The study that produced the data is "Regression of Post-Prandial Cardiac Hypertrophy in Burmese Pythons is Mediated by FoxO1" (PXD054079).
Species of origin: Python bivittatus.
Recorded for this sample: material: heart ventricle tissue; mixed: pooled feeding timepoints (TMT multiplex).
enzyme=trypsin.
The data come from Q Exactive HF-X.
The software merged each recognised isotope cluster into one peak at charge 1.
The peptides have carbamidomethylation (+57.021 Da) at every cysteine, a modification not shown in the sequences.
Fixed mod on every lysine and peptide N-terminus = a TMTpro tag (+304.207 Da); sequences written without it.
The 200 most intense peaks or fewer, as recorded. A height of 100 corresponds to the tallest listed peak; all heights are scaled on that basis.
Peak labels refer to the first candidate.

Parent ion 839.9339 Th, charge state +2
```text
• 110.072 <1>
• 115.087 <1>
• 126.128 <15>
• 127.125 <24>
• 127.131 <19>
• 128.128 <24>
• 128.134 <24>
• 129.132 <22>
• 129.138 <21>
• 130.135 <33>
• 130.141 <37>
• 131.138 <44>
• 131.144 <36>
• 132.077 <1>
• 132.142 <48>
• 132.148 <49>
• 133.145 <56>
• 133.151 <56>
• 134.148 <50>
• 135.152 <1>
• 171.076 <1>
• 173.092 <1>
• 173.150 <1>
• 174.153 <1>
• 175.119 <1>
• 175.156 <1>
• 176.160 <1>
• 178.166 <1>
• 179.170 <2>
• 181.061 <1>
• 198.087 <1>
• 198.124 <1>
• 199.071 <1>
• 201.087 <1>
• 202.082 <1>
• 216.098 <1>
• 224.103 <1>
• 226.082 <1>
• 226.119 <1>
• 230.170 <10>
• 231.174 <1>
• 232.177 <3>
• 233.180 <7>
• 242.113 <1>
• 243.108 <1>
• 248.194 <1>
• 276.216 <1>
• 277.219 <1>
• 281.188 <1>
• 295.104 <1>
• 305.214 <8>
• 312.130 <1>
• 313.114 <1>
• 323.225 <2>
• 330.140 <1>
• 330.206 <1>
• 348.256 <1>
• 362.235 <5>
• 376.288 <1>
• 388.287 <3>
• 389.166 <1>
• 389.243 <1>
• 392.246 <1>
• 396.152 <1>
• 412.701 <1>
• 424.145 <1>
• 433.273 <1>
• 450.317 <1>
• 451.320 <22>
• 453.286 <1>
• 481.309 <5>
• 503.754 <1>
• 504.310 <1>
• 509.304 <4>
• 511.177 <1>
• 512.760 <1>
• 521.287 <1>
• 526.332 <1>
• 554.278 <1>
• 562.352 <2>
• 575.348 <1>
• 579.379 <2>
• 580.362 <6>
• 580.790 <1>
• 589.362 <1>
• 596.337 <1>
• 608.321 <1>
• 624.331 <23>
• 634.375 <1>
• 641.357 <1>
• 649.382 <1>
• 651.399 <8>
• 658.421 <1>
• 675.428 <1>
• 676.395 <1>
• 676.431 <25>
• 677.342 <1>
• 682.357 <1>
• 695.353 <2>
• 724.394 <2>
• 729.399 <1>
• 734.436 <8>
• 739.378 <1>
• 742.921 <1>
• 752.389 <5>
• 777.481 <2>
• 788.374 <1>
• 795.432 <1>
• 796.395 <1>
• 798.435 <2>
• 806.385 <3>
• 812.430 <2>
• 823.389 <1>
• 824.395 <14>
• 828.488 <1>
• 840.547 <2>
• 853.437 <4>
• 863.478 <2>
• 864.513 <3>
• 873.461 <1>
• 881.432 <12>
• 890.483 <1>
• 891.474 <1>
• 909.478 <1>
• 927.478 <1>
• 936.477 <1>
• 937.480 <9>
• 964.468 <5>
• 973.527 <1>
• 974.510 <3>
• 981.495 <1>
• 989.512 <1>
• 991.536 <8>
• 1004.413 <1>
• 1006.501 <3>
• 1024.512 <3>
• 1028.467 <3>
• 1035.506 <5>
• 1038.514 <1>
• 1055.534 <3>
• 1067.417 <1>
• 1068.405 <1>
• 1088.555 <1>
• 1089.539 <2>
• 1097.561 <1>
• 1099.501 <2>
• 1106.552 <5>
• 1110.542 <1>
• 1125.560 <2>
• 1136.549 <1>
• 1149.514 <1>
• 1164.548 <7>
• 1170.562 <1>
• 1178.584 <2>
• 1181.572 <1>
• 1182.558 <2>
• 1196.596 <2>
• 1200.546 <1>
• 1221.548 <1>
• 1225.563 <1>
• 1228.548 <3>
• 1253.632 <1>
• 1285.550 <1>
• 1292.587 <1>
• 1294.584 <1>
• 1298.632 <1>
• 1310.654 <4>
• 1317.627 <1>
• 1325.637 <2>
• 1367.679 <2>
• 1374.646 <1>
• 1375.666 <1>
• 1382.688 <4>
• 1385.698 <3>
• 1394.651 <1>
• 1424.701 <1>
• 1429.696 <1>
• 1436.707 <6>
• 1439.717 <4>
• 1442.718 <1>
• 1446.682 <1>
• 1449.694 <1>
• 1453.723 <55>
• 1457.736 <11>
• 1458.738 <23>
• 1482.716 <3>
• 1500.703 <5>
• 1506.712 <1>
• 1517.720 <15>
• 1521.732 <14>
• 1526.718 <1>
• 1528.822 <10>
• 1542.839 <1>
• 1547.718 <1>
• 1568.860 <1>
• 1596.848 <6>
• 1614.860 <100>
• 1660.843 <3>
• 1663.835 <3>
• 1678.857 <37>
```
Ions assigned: 451.320 -> y1; 580.362 -> y2; 651.399 -> y3; 798.435 -> y4; 927.478 -> y5; 1055.534 -> y6; 1170.562 -> y7; 1317.627 -> y8; 362.235 -> b1; 509.304 -> b2; 624.331 -> b3; 752.389 -> b4; 881.432 -> b5; 1028.467 -> b6; 1099.501 -> b7; 1228.548 -> b8; 562.352 -> y2-H2O; 634.375 -> y3-NH3; 734.436 -> y4-CH4SO; 863.478 -> y5-CH4SO; 991.536 -> y6-CH4SO; 1038.514 -> y6-NH3; 1253.632 -> y8-CH4SO; 964.468 -> b6-CH4SO; 1035.506 -> b7-CH4SO; 1164.548 -> b8-CH4SO; 481.309 -> a2; 596.337 -> a3; 724.394 -> a4; 853.437 -> a5; 1200.546 -> a8; 1678.857 -> parent; 305.214 -> tag ion; 126.128 -> reporter ion; 127.125 -> reporter ion; 127.131 -> reporter ion; 128.128 -> reporter ion; 128.134 -> reporter ion; 129.132 -> reporter ion; 129.138 -> reporter ion; 130.135 -> reporter ion; 130.141 -> reporter ion; 131.138 -> reporter ion; 131.144 -> reporter ion; 132.142 -> reporter ion; 132.148 -> reporter ion; 133.145 -> reporter ion; 133.151 -> reporter ion; 134.148 -> reporter ion; 135.152 -> reporter ion
Candidates:
1) GFDQEM[Oxidation]AEK, almost certain
PTMs: oxidation on M6 | Molecular formula: C60[13C]14H117N13[15N]4O24S | Monoisotopic mass: 1677.8529 Da | Error: +0.2 ppm | Intensity explained: 62% | Cleavages seen: 8 of 8 | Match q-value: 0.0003 | Organism: Python bivittatus | Measured neutral mass: 1677.853 Da | Residues the ladder does not order: none